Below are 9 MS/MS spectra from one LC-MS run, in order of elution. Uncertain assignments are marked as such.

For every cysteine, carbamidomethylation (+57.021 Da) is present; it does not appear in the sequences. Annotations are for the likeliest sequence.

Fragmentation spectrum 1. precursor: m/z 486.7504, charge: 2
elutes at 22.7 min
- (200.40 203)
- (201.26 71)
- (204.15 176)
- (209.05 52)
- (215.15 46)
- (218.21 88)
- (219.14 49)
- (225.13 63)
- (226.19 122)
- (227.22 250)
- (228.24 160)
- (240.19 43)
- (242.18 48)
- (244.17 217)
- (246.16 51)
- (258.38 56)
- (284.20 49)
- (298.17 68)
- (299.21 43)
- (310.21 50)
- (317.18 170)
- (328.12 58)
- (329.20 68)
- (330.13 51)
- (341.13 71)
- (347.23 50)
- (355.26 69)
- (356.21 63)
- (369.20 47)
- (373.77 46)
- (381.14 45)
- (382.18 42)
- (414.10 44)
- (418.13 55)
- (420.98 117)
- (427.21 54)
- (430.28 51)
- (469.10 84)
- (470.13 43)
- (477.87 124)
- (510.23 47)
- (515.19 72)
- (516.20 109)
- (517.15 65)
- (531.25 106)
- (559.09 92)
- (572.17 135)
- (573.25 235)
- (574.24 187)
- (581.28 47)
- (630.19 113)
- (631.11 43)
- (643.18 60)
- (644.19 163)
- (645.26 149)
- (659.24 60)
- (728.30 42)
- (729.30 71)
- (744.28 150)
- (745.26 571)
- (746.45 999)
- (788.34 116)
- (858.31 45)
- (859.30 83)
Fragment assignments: no assignments
Rank 1: unknown

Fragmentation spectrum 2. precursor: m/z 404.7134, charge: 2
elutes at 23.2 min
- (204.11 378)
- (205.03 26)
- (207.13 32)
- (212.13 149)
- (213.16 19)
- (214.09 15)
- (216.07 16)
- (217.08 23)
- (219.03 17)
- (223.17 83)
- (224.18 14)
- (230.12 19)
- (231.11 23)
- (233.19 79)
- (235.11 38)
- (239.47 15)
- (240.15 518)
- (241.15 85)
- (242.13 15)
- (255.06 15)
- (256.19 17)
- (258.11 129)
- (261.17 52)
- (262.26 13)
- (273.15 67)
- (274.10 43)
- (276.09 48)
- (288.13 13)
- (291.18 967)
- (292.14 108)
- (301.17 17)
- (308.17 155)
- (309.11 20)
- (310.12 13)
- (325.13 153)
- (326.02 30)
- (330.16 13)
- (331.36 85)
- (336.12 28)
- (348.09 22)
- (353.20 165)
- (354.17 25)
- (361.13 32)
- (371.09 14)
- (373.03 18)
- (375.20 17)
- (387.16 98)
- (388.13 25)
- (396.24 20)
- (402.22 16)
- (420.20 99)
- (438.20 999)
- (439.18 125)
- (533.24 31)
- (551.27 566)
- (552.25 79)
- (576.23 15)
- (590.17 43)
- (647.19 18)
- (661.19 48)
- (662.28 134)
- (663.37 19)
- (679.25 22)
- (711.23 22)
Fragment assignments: y2 +GK (204.11) | y3 +S (291.18) | y4 +F (438.20) | y5 +I (551.27) | y5++ (276.09) | b2 +EQ (258.11) | b6 (662.28) | y3-H2O (273.15) | y4-H2O (420.20) | y5-H2O (533.24) | y6-H2O++ (331.36) | b2-H2O (240.15) | b3-H2O (353.20) | y4 iso1 (439.18) | y5 iso1 (552.25) | b6 iso1 (663.37)
Rank 1: EQIFSGK [0.95]

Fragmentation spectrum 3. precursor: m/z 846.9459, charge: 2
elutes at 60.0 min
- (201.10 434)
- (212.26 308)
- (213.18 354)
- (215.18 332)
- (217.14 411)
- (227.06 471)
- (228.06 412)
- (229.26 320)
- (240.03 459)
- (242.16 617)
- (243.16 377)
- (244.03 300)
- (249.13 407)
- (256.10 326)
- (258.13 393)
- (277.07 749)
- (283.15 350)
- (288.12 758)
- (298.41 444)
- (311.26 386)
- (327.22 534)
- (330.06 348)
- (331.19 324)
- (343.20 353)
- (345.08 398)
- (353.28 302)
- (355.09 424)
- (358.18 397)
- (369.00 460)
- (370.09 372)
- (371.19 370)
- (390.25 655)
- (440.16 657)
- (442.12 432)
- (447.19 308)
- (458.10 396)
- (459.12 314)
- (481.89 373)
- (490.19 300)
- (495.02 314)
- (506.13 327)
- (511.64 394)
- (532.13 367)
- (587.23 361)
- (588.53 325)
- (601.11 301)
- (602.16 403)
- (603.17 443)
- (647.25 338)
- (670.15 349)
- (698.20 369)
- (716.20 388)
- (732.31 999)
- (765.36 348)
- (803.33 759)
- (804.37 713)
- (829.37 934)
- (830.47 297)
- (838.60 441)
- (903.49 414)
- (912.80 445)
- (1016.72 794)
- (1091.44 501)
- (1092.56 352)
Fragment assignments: no assignments
Rank 1: no confident match

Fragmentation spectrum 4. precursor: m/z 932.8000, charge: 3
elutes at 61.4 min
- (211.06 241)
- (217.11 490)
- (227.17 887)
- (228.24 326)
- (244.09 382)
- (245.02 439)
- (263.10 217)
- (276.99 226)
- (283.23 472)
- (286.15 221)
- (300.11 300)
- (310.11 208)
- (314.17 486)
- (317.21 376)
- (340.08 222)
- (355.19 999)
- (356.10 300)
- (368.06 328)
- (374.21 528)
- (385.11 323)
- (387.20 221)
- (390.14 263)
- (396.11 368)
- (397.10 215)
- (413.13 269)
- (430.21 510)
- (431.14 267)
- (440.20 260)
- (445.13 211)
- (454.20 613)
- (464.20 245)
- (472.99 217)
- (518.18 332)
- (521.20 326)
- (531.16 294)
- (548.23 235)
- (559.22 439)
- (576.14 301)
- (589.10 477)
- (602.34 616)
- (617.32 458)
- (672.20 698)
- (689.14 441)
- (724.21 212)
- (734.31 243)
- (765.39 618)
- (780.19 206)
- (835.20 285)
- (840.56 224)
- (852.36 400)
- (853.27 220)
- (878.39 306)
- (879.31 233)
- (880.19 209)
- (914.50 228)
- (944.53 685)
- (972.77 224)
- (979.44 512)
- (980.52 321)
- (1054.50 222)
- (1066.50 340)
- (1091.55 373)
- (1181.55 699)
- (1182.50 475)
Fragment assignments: no assignments
Rank 1: not identified

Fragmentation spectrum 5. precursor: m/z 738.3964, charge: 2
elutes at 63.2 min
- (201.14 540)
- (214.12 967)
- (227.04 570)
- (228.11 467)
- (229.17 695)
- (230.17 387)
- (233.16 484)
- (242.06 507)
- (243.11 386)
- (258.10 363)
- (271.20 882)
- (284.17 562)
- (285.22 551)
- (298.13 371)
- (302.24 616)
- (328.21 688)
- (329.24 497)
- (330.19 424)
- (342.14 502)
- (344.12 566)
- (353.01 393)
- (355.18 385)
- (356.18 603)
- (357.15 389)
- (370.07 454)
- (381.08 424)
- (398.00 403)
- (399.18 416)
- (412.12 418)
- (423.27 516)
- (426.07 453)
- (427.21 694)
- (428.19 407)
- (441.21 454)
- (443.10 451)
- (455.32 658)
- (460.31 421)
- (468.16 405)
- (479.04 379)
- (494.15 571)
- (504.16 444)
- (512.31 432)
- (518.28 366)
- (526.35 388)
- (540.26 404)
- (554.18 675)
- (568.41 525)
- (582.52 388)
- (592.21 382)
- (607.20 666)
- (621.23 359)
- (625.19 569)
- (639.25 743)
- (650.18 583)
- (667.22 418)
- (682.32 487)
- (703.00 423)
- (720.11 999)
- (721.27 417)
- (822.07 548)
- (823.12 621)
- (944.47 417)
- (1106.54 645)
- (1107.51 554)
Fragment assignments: no assignments
Rank 1: no confident match

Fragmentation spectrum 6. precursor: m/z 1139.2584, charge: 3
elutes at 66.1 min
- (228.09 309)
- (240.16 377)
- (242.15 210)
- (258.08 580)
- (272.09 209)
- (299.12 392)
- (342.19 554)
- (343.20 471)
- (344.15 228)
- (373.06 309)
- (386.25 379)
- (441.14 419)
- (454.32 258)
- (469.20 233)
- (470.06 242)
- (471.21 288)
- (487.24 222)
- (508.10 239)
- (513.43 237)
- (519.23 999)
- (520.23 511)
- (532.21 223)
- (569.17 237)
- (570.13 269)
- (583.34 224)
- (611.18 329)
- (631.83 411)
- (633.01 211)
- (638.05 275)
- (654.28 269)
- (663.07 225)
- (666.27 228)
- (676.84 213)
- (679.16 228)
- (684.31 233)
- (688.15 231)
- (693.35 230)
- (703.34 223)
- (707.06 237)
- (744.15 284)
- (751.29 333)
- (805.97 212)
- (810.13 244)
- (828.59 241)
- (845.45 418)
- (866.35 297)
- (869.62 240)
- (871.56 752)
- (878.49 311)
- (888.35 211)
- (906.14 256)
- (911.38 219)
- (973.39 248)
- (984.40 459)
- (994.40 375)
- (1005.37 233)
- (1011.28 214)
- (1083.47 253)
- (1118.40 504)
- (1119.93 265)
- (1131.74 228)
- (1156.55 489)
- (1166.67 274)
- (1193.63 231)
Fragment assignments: no assignments
Rank 1: no reliable match

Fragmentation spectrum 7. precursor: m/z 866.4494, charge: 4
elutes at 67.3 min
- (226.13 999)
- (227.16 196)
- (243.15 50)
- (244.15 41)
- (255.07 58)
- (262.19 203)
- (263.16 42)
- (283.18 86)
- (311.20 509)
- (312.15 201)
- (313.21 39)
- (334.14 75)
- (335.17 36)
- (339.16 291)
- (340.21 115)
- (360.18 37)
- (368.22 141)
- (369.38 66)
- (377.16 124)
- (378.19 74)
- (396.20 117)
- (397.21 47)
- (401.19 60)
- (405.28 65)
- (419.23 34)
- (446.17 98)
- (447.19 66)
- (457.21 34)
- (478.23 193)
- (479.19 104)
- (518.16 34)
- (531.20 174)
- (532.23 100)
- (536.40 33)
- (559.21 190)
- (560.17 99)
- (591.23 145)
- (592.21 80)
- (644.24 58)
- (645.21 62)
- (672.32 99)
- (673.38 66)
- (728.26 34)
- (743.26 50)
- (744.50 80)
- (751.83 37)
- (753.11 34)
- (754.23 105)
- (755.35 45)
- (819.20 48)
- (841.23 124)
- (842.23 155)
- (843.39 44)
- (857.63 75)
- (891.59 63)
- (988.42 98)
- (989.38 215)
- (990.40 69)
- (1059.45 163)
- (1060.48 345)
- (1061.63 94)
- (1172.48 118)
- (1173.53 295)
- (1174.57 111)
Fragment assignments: no assignments
Rank 1: unassigned

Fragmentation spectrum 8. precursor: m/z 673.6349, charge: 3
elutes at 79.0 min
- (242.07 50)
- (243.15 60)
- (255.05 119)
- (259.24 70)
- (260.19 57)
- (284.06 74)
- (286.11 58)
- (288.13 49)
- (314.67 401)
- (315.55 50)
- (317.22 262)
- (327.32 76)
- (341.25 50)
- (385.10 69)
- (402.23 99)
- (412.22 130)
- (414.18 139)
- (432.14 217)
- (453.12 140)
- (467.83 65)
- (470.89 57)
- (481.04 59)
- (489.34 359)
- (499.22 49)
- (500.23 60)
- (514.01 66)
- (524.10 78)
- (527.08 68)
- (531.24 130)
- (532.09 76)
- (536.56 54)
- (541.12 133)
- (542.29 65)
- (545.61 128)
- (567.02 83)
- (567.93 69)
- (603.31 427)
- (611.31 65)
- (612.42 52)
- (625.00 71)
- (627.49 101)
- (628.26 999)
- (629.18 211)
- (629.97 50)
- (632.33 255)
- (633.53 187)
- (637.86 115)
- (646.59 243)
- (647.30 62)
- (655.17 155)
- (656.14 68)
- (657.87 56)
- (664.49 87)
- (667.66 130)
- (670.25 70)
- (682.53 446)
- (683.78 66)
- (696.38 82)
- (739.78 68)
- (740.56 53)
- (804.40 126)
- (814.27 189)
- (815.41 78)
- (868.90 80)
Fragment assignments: no assignments
Rank 1: unidentified

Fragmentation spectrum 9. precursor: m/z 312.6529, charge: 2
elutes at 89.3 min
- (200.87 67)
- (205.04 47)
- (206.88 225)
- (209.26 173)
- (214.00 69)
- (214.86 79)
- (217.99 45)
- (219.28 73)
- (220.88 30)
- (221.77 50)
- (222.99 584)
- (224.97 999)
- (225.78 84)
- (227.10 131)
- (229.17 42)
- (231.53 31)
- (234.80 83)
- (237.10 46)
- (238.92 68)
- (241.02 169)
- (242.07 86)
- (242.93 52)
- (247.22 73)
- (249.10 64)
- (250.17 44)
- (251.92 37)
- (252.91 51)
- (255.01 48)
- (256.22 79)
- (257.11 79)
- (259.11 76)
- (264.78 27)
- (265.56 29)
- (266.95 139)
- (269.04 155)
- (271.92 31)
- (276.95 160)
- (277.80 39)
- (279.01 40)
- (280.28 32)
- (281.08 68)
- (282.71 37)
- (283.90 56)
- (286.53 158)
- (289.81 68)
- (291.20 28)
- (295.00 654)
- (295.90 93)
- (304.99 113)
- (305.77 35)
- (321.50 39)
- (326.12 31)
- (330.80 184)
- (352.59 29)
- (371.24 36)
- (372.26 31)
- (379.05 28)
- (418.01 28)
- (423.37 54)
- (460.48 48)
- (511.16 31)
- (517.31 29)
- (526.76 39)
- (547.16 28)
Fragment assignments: no assignments
Rank 1: no reliable match

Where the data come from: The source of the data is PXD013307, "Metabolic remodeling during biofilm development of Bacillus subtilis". Species: Bacillus subtilis subsp. subtilis NCIB 3610 = ATCC 6051 = DSM 10. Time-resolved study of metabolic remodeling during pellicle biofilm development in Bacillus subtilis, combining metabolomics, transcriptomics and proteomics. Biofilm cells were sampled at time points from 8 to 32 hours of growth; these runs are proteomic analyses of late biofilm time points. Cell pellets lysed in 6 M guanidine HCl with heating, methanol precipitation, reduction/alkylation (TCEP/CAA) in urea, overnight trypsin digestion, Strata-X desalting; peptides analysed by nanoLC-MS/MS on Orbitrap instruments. Digested with trypsin. Spectra were acquired by HCD fragmentation. MS2 resolution: low (0.5 m/z tolerance).